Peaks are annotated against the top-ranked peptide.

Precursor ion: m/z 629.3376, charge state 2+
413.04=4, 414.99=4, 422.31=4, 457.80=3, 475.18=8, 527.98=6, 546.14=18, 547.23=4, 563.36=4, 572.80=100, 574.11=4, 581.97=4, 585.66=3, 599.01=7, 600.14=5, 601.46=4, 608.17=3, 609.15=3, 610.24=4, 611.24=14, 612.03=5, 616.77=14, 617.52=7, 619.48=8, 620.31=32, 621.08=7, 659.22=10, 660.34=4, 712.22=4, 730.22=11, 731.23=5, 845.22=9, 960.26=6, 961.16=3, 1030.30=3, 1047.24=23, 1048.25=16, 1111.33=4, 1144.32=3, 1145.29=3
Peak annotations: 475.18 is y4, 546.14 is y5, 659.22 is y6, 730.22 is y7, 845.22 is y8, 960.26 is y9, 1047.24 is y10, 1144.32 is y11, 572.80 is y11^2, 413.04 is b4, 527.98 is b5, 599.01 is b6, 1111.33 is b11, 1030.30 is y10-17, 620.31 is p-18^2, 547.23 is y5+i, 660.34 is y6+i, 731.23 is y7+i, 961.16 is y9+i, 1048.25 is y10+i
Proposed peptides:
1) LPSDDALATQVK (very strong)
Formula: C54H92N14O20 | Monoisotopic mass: 1256.6612 Da | Precursor error: -0.5 ppm | Backbone bonds with an ion: 9 of 11 | Observed mass: 1256.661 Da

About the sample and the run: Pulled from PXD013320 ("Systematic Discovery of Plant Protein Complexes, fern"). In terms of species, the sample is from Ceratopteris richardii. The proteins had been digested by trypsin. The measurements were made on Orbitrap Fusion. MS2 resolution: low (0.5 m/z tolerance).